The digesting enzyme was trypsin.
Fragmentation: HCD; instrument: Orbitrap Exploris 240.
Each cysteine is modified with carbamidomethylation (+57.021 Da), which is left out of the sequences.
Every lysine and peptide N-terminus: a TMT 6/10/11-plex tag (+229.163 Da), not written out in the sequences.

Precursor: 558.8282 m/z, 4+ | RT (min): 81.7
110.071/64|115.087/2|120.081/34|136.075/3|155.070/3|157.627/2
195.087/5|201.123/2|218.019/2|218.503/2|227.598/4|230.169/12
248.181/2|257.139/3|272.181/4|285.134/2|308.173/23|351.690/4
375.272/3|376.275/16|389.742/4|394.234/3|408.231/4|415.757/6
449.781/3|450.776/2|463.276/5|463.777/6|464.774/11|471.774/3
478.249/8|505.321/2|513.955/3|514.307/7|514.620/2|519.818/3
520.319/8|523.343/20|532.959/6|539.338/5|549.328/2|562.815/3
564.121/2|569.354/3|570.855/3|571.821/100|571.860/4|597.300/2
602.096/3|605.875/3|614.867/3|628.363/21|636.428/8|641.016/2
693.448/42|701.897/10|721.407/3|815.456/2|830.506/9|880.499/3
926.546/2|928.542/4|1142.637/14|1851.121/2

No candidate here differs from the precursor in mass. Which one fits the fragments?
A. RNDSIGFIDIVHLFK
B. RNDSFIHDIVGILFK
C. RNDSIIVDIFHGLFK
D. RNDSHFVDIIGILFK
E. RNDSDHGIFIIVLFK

Which one? C, RNDSIIVDIFHGLFK. b and y ions matched: 8 for A, 6 for B, 19 for C, 6 for D and 6 for E.

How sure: 99%
Labelled peaks: 376.275 = y1 | 523.343 = y2 | 636.428 = y3 | 693.448 = y4 | 830.506 = y5 | 415.757 = y5^2 | 308.173 = b3^2 | 351.690 = b4^2 | 815.456 = b5 | 408.231 = b5^2 | 928.542 = b6 | 464.774 = b6^2 | 514.307 = b7^2 | 1142.637 = b8 | 571.821 = b8^2 | 628.363 = b9^2 | 701.897 = b10^2 | 513.955 = b11^3 | 532.959 = b12^3 | 562.815 = b8-H2O^2 | 195.087 = int. HG | 201.123 = int. SI | 257.139 = int. FH-CO | 285.134 = int. FH | 110.071 = imm. H | 120.081 = imm. F | 230.169 = intact tag